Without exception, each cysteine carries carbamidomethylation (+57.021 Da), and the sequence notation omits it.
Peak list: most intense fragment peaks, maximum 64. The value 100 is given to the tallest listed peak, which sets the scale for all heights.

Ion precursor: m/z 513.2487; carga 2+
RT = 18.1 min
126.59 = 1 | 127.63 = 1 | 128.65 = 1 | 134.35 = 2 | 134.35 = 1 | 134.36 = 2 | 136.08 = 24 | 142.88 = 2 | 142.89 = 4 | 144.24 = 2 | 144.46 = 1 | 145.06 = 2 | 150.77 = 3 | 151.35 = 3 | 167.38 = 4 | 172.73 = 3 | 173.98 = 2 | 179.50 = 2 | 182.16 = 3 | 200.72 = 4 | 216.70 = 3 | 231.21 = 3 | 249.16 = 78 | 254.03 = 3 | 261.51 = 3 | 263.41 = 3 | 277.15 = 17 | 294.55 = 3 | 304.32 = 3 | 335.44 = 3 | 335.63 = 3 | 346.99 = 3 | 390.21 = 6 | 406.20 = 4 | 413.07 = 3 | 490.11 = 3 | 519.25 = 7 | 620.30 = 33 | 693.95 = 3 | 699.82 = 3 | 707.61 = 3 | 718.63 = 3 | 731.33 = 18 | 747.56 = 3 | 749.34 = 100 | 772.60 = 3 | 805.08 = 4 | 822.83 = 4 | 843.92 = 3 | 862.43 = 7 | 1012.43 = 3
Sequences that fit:
1) YIETETNR, 99%
PTMs: none; Formula: C43H68N12O17; Calculated monoisotopic mass: 1024.4825 Da; Error: +0.3 ppm; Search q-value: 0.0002; From protein: Nuclease SbcCD subunit C (cbdbA524, A0A916KM09); Residues the ladder does not order: T6-R8
Annotation:
126.59 = 1 [?] | 127.63 = 1 [?] | 128.65 = 1 [?] | 134.35 = 2 [?] | 134.35 = 1 [?] | 134.36 = 2 [?] | 136.08 = 24 [imm Y] | 142.88 = 2 [?] | 142.89 = 4 [?] | 144.24 = 2 [?] | 144.46 = 1 [?] | 145.06 = 2 [?] | 150.77 = 3 [?] | 151.35 = 3 [?] | 167.38 = 4 [?] | 172.73 = 3 [?] | 173.98 = 2 [?] | 179.50 = 2 [?] | 182.16 = 3 [?] | 200.72 = 4 [?] | 216.70 = 3 [?] | 231.21 = 3 [?] | 249.16 = 78 [a2] | 254.03 = 3 [?] | 261.51 = 3 [?] | 263.41 = 3 [?] | 277.15 = 17 [b2] | 294.55 = 3 [?] | 304.32 = 3 [?] | 335.44 = 3 [?] | 335.63 = 3 [?] | 346.99 = 3 [?] | 390.21 = 6 [y3] | 406.20 = 4 [b3] | 413.07 = 3 [?] | 490.11 = 3 [?] | 519.25 = 7 [y4] | 620.30 = 33 [y5] | 693.95 = 3 [?] | 699.82 = 3 [?] | 707.61 = 3 [?] | 718.63 = 3 [?] | 731.33 = 18 [y6-H2O] | 747.56 = 3 [?] | 749.34 = 100 [y6] | 772.60 = 3 [?] | 805.08 = 4 [?] | 822.83 = 4 [?] | 843.92 = 3 [?] | 862.43 = 7 [y7] | 1012.43 = 3 [?]

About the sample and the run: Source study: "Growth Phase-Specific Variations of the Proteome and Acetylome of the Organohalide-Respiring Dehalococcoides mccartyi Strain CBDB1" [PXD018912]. The sample analysed here came from Dehalococcoides mccartyi CBDB1. Sample details: strain: CBDB1; material: cells; medium: carbonate-buffered synthetic medium with acetate, hydrogen and 1,2,3-trichlorobenzene. Enzyme: trypsin.